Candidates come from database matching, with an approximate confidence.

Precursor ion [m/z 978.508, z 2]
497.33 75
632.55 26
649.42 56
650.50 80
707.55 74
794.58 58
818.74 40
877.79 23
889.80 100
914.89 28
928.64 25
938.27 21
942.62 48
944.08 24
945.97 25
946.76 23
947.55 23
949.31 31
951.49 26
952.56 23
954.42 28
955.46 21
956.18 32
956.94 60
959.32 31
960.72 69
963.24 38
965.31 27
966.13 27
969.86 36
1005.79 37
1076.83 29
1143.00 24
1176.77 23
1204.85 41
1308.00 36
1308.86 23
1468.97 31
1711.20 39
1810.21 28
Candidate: RLTYDEVQAQTYLEVK
Estimated confidence: 99%
Elemental formula: C87H138N22O29
Monoisotopic mass: 1955.0000 Da
Explained intensity: 25%
Bonds covered: 8 of 15
Order not shown by the fragments: R1-D5, E6-V7, T11-Y12, L13-E14
Fragment assignments:
  1204.85 b10
  1711.20 b14
  1005.79 b8
  1308.00 y11
  969.86 precursor-H2O++
  1468.97 b12
  1076.83 b9
  1810.21 b15
  632.55 b5-NH3
  1176.77 a10
  1308.86 y11 M+1
  877.79 b7

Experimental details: The sample was taken from Selaginella moellendorffii. Digestion was done with trypsin. Data were collected on Orbitrap Fusion Lumos. Fragments were measured at unit resolution, so match them within 0.5 m/z.